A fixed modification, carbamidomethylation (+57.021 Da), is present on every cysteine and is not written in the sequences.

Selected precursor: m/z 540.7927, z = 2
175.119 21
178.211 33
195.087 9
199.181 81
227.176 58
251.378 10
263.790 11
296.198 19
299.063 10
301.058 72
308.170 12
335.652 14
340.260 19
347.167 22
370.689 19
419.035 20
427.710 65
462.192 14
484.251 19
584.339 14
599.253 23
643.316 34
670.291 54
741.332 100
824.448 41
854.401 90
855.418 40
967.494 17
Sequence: LLLAAHDGDR, 0.99
Intensity explained: 63% | Neutral mass: 1079.571 Da | Order not shown by the fragments: G8-D9
Assigned peaks: 175.119: y1; 199.181: a2; 227.176: b2; 335.652: y6 2+; 340.260: b3; 347.167: y3; 427.710: y8 2+; 462.192: y4; 484.251: y9 2+; 599.253: y5; 670.291: y6; 741.332: y7; 854.401: y8; 967.494: y9

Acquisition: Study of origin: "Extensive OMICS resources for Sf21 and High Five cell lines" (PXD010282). The study covers Spodoptera frugiperda and Trichoplusia ni. Experimental condition: strain: High Five; material: cells; extract: tryptic peptides, high pH reversed-phase prefractionated; method: MaxQuant Andromeda peak list, HCD FTMS. Digestion was done with trypsin. Fragment m/z values are singly charged equivalents where a charge could be assigned, and as recorded otherwise.